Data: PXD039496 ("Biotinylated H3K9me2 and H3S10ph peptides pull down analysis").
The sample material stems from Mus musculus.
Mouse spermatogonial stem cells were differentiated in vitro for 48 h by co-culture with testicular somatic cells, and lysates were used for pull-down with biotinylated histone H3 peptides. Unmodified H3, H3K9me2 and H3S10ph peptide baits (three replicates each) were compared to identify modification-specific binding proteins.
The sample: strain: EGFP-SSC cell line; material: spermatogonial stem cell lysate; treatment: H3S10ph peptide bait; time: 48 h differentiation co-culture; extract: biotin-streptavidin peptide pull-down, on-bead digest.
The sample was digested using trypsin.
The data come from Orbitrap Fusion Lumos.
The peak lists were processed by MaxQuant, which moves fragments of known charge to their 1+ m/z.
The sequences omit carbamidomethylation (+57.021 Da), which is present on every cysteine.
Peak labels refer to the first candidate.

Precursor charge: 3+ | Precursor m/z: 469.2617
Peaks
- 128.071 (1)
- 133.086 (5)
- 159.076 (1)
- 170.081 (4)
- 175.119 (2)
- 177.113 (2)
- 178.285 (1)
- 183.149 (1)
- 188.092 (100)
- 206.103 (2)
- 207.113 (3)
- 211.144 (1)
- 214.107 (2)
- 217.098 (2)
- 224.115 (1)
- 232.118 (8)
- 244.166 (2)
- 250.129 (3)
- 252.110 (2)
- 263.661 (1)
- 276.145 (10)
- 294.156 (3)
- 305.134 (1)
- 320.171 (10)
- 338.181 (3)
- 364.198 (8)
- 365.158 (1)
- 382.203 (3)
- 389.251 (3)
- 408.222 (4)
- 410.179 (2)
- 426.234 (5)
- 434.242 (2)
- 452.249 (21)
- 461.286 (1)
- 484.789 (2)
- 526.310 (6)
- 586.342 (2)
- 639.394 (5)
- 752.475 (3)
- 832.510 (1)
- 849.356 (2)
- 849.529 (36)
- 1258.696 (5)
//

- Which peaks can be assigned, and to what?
    175.119 y1
  207.113 a2
  217.098 b2-H2O
  263.661 y4^2+
  389.251 y3
  410.179 int. SANH
  461.286 int. HPLL
  484.789 y8-H2O^2+
  526.310 y4
  586.342 y10^2+
  639.394 y5
  752.475 y6
  832.510 y7-NH3
  849.529 y7
  1258.696 y11

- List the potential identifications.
  1) FSANHPLLHLTR (prob. 99%)

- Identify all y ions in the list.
  y1, y3, y4, y5, y6, y7, y10 and y11.

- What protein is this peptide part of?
  Ott protein (Ott, Q62012), residues 65 to 76 (other genes whose proteins hold it: 10).